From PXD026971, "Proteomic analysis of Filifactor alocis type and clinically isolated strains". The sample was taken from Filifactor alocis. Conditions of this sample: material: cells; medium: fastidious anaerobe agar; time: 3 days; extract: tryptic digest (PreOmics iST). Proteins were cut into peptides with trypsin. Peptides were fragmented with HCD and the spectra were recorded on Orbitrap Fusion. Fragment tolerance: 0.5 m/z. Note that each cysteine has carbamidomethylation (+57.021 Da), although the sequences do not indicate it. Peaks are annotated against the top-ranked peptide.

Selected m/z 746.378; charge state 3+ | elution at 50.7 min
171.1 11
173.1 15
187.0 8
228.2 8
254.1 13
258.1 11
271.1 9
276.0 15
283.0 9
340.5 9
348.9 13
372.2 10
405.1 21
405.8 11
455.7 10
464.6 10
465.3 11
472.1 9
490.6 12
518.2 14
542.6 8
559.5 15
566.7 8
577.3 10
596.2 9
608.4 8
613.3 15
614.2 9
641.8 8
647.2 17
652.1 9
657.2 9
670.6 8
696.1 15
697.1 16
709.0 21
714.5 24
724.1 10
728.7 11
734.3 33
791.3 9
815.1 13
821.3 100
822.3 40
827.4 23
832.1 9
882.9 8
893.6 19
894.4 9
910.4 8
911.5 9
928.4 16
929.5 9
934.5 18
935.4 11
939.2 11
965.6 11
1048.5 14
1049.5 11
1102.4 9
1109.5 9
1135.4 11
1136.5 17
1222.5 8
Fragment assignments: y2 +EK 276.0, y4 +EI 518.2, y5 +E 647.2, y6 +S 734.3, y7 +S 821.3, y8 +L 934.5, y9 +N 1048.5, y10 +S 1135.4, y11 +S 1222.5, b2 +KE 258.1, b5 +QNI 613.3, b6 +T 714.5, b7 +I 827.4, b8 +T 928.4, b10 +SS 1102.4, b13^2 +SNL 709.0, y3-NH3 372.2, b5-NH3 596.2, b8-H2O 910.4, b8-NH3 911.5, b10-H2O^2 542.6, y7+i 822.3, b8+i 929.5, y8+i 935.4, y9+i 1049.5
First choice: KEQNITITSSSNLSSEEIEK (confident)
PTMs: none
Molecular formula: C92H157N25O39
Theoretical neutral mass: 2236.1071 Da
Explained intensity: 52%
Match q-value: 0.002
Protein match: Chaperone protein DnaK (dnaK, D6GR87)
Protein's organism: Filifactor alocis
Neutral mass: 2236.112 Da
Cleavage: one end was not made by the enzyme
Residues the ladder does not order: K1-E2, Q3-I5, E17-I18, E19-K20